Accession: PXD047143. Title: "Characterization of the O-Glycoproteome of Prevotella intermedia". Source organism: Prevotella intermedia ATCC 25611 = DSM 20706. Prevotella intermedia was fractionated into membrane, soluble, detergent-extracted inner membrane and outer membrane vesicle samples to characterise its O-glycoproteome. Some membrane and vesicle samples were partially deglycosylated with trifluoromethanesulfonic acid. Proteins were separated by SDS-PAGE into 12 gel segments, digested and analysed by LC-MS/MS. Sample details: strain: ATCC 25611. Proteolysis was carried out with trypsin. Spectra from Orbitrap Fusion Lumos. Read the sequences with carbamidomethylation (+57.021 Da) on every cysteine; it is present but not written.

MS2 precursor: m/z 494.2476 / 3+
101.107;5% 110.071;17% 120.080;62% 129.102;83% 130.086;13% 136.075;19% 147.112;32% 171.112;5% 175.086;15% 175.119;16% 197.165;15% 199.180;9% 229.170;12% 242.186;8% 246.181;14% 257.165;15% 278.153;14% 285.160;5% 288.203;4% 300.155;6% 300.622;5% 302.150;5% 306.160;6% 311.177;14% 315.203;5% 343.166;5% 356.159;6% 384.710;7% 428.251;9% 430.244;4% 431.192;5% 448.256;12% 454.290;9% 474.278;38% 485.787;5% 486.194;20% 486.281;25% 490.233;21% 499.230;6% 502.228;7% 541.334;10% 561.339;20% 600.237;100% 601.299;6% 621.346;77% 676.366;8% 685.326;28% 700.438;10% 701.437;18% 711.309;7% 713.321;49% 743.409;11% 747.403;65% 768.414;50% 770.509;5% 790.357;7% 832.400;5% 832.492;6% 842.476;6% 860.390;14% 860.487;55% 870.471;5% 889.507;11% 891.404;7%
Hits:
  (ac)-RDGDNIFFGNKR (0.70)
Matched peaks: 175.119 is y1, 474.278 is y4, 621.346 is y5, 311.177 is y5++, 768.414 is y6, 384.710 is y6++, 486.194 is b4, 600.237 is b5, 300.622 is b5++, 713.321 is b6, 860.390 is b7, 685.326 is a6, 832.400 is a7, 490.233 is internal-DNIF, 101.107 is immonium K, 120.080 is immonium F